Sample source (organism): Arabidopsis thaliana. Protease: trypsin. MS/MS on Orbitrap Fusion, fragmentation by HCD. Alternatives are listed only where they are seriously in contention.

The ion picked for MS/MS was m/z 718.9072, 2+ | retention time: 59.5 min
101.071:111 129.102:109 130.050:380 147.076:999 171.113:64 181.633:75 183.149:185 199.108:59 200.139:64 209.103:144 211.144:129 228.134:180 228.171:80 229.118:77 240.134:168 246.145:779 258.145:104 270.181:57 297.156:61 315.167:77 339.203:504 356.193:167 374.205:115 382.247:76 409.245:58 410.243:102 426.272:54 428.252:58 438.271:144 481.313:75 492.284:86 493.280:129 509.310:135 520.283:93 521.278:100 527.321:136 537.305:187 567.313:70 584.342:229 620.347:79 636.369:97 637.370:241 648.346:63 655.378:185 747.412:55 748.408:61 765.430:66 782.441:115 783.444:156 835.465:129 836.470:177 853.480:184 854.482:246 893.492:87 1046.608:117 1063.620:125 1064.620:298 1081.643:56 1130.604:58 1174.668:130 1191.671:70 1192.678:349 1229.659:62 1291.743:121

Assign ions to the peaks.
y(1) +Q = 147.076, y(2) +V = 246.145, y(3) +Q = 374.205, y(5) +PI = 584.342, y(7) +PT = 782.441, b(2) +EK = 258.145, b(3) +G = 315.167, b(4) +I = 428.252, b(5) +V = 527.321, b(6) +Q = 655.378, b(8) +PT = 853.480, b(10) +PI = 1063.620, b(11) +Q = 1191.671, y(1)-NH3 = 130.050, y(2)-H2O = 228.134, y(2)-NH3 = 229.118, y(3)-H2O = 356.193, y(5)-NH3 = 567.313, b(2)-H2O = 240.134, b(3)-H2O = 297.156, b(4)-H2O = 410.243, b(5)-H2O = 509.310, b(6)-H2O = 637.370, b(8)-H2O = 835.465, GI internal = 171.113, PI-CO internal = 183.149, PT internal = 199.108, PI internal = 211.144, GIV internal = 270.181, PIQ internal = 339.203, PTPI internal = 409.245, IVQP internal = 438.271, PTPIQ internal = 537.305, PTPIQV internal = 636.369, imm(Q) = 101.071

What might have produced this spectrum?
EKGIVQPTPIQVQ (prob. 0.99)

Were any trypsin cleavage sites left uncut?
Yes: after K2 (1 in all).

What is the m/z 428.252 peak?
m/z: 428.252 | Ion: b(4) | Description: the first 4 residues (EKGI), charge 1+